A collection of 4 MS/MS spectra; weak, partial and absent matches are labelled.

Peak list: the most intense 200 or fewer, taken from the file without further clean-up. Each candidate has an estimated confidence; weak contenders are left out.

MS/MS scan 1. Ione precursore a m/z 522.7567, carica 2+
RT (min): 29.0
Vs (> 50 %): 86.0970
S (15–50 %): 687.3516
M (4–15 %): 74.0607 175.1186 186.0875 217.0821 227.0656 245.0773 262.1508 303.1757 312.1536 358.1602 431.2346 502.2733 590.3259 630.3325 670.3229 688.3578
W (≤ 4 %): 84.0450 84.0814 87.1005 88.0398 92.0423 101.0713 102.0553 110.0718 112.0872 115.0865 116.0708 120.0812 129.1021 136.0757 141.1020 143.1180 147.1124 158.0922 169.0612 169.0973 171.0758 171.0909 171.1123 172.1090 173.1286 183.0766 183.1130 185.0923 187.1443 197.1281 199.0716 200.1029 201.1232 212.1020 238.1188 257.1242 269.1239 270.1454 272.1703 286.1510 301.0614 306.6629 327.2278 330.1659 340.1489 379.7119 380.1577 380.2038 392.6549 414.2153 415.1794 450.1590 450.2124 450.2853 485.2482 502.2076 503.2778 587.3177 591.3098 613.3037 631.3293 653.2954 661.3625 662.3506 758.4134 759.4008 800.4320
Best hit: (fo)-DTLGQAQQR
Confidence: 0.70
Next best: DT(fo)LGQAQQR (prob. 0.20)
Measured neutral mass: 1043.499 Da
What each peak is (top candidate): 175.1186 -> y_1, 303.1757 -> y_2, 431.2346 -> y_3, 502.2733 -> y_4, 630.3325 -> y_5, 687.3516 -> y_6, 800.4320 -> y_7, 245.0773 -> b_2, 358.1602 -> b_3, 415.1794 -> b_4, 158.0922 -> y_1-17, 286.1510 -> y_2-17, 414.2153 -> y_3-17, 485.2482 -> y_4-17, 613.3037 -> y_5-17, 670.3229 -> y_6-17, 227.0656 -> b_2-18, 340.1489 -> b_3-18, 217.0821 -> a_2, 330.1659 -> a_3, 143.1180 -> internal LG-28, 171.1123 -> internal LG, 172.1090 -> internal QA-28, 186.0875 -> internal GQ, 200.1029 -> internal QA, 257.1242 -> internal QQ, 74.0607 -> Imm-T, 84.0450 -> Imm-Q-17, 86.0970 -> Imm-L/I, 88.0398 -> Imm-D, 101.0713 -> Imm-Q, 112.0872 -> Imm-R-17, 87.1005 -> Imm-L/I isotope, 503.2778 -> y_4 isotope, 688.3578 -> y_6 isotope

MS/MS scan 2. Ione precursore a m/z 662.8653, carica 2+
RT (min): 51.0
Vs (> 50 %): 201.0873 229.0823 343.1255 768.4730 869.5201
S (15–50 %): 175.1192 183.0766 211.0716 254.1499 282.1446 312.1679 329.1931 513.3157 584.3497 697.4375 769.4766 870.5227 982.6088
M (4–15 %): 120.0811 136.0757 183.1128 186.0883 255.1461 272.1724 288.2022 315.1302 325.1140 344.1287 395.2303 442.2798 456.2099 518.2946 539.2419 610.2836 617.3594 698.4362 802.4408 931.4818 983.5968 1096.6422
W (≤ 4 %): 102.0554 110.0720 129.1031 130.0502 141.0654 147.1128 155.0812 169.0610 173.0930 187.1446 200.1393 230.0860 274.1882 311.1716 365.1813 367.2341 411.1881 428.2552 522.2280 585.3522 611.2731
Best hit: (ac)-DANLTALAAIGPR
Confidence: 0.75
Next best: anything else (prob. 0.25)
Measured neutral mass: 1323.716 Da
What each peak is: 175.1192 -> y_1, 272.1724 -> y_2, 329.1931 -> y_3, 442.2798 -> y_4, 513.3157 -> y_5, 584.3497 -> y_6, 697.4375 -> y_7, 768.4730 -> y_8, 869.5201 -> y_9, 982.6088 -> y_10, 1096.6422 -> y_11, 229.0823 -> b_2, 343.1255 -> b_3, 456.2099 -> b_4, 255.1461 -> y_2-17, 312.1679 -> y_3-17, 211.0716 -> b_2-18, 325.1140 -> b_3-18, 539.2419 -> b_5-18, 610.2836 -> b_6-18, 611.2731 -> b_6-17, 130.0502 -> a_1, 201.0873 -> a_2, 315.1302 -> a_3, 155.0812 -> internal GP, 173.0930 -> internal TA, 186.0883 -> internal AN, 230.0860 -> b_2 isotope, 344.1287 -> b_3 isotope, 585.3522 -> y_6 isotope, 698.4362 -> y_7 isotope, 769.4766 -> y_8 isotope, 870.5227 -> y_9 isotope

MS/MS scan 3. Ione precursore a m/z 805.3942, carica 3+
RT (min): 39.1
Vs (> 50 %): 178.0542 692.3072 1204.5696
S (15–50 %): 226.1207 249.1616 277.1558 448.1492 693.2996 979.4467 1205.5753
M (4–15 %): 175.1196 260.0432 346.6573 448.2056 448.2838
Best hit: LYTEEAFDKLPQSTVP(ox)EM(ox)QR
Confidence: 0.40
Next best: anything else (prob. 0.60)
Measured neutral mass: 2413.161 Da
What each peak is: 175.1196 -> y_1, 692.3072 -> y_5, 346.6573 -> y_5^2, 1204.5696 -> y_10, 277.1558 -> b_2, 249.1616 -> a_2, 226.1207 -> internal PQ, 1205.5753 -> y_10 isotope

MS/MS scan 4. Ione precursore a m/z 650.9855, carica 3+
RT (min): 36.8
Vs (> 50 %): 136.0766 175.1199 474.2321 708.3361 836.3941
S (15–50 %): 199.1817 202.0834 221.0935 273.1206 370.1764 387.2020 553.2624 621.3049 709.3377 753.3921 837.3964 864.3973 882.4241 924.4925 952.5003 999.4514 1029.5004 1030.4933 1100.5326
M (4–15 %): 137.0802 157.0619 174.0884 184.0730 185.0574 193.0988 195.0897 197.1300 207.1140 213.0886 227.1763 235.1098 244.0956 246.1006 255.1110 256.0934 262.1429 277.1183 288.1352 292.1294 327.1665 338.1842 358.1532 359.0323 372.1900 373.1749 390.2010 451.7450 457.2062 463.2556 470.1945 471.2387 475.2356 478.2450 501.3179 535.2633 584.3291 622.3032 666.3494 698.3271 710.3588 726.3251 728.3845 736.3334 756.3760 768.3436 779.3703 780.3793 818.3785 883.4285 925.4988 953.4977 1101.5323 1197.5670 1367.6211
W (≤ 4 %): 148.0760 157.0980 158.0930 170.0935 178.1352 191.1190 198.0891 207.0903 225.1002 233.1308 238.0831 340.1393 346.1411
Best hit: ILYGHS(fo)GPVYGASFSPDR
Confidence: 0.80
Next best: anything else (prob. 0.20)
Measured neutral mass: 1949.935 Da
What each peak is: 175.1199 -> y_1, 387.2020 -> y_3, 474.2321 -> y_4, 621.3049 -> y_5, 708.3361 -> y_6, 779.3703 -> y_7, 836.3941 -> y_8, 999.4514 -> y_9, 1367.6211 -> y_13, 227.1763 -> b_2, 584.3291 -> b_5, 756.3760 -> b_7, 952.5003 -> b_9, 158.0930 -> y_1-17, 273.1206 -> y_2-17, 370.1764 -> y_3-17, 457.2062 -> y_4-17, 818.3785 -> y_8-18, 199.1817 -> a_2, 924.4925 -> a_9, 193.0988 -> internal YG-28, 195.0897 -> internal GH, 197.1300 -> internal PV, 207.1140 -> internal SF-28, 213.0886 -> internal PD, 221.0935 -> internal YG, 235.1098 -> internal SF, 292.1294 -> internal YGA, 358.1532 -> internal YGH, 471.2387 -> internal LYGH, 136.0766 -> Imm-Y, 137.0802 -> Imm-Y isotope, 475.2356 -> y_4 isotope, 622.3032 -> y_5 isotope, 709.3377 -> y_6 isotope, 780.3793 -> y_7 isotope, 837.3964 -> y_8 isotope, 925.4988 -> a_9 isotope, 953.4977 -> b_9 isotope

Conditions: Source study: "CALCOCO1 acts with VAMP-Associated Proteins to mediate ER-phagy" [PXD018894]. Organism(s): Homo sapiens. Conditions of this sample: strain: Flp-In T-REx HEK293; material: cell lysate; genotype: stable expression of EGFP-CALCOCO1; treatment: bait: EGFP-CALCOCO1; extract: GFP immunoprecipitate. Enzymatic digestion was performed using trypsin. Instrument and fragmentation method: Q Exactive, HCD.